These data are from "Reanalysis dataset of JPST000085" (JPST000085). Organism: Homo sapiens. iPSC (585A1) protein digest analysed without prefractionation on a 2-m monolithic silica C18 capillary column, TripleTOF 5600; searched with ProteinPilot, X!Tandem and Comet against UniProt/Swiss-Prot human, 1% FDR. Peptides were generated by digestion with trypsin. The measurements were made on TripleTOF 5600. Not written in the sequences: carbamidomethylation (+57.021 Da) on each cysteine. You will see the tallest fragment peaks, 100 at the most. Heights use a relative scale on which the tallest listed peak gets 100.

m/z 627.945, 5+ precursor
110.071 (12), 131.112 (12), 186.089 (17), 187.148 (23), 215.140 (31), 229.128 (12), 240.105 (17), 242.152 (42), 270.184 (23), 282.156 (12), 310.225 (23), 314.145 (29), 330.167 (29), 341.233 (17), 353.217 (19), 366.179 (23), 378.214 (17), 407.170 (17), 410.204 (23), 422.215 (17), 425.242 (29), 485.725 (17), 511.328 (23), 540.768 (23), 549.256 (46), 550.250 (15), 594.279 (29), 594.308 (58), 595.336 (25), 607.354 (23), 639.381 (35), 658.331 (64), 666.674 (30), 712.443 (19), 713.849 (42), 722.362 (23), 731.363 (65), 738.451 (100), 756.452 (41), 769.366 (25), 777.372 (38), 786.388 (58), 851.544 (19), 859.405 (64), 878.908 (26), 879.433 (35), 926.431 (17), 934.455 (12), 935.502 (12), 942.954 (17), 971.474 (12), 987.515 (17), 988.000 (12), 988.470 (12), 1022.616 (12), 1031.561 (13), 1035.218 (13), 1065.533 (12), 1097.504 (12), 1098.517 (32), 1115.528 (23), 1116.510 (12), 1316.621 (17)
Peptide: LTLDLTVLLGVLQGQQQSLQQGAHSTGSSR, fairly high, 90%
PTMs: none
Chemical formula: C133H227N41O46
Calculated mass: 3134.6684 Da
Matched intensity: 61%
From protein: Myb-binding protein 1A (MYBBP1A, Q9BQG0)
Position in protein: 1101-1130
Organism: Homo sapiens
Neutral mass: 3134.689 Da
Order not shown by the fragments: L1-T2, L3-V7, L8-V11, G14-Q15, G22-A23, S25-R30
Marked peaks: y6 = 594.279 | y7(2+) = 366.179 | y9 = 859.405 | y11 = 1115.528 | y12(3+) = 410.204 | y13(2+) = 658.331 | y14(2+) = 722.362 | y15(2+) = 786.388 | y17(2+) = 878.908 | y18(2+) = 942.954 | y19(3+) = 666.674 | b2 = 215.140 | b7 = 756.452 | y10-17(2+) = 485.725 | y11-18 = 1097.504 | y11-17 = 1098.517 | y11-18(2+) = 549.256 | y14-17(2+) = 713.849 | y15-18(2+) = 777.372 | y18-17(2+) = 934.455 | b4-18 = 425.242 | b6-18 = 639.381 | b7-18 = 738.451 | b8-18 = 851.544 | a2 = 187.148 | internal QG = 186.089 | internal LQ = 242.152 | internal LGV = 270.184 | internal QGQ = 314.145 | internal TLD = 330.167 | imm. H = 110.071